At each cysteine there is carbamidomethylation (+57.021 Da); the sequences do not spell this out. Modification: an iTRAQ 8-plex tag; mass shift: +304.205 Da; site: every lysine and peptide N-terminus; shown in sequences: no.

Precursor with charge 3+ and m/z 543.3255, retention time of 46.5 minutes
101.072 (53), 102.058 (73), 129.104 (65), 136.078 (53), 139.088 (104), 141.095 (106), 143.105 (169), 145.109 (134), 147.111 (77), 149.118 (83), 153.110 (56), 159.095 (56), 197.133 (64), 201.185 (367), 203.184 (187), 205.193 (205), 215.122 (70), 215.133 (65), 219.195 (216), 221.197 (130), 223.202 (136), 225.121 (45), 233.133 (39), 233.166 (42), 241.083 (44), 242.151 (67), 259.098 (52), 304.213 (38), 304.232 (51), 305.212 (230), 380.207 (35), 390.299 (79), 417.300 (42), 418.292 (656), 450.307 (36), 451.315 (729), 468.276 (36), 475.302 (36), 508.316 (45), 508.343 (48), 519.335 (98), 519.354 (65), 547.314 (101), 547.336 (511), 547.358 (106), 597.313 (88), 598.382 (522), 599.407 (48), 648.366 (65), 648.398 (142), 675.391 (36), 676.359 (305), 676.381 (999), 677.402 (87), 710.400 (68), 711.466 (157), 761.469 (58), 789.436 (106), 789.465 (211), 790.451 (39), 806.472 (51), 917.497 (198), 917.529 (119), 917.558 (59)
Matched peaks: 242.151 internal LQ, 305.212 tag ion, 390.299 a1, 418.292 b1, 451.315 y1, 519.335 a2, 547.336 b2, 598.382 y2, 676.381 b3, 711.466 y3, 761.469 a4, 789.465 b4, 917.529 b5
Candidate peptides:
1. LEELQLFK, probability 45%
2. LEELQIFK, probability 45%
These differ only by I and L, which have the same mass.

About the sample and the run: The sample comes from Felis catus. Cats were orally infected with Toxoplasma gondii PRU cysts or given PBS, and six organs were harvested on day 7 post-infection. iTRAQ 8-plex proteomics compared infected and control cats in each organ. Experimental condition: time: 7 days post-infection. Proteolysis: trypsin. Analysis was carried out on TripleTOF 5600.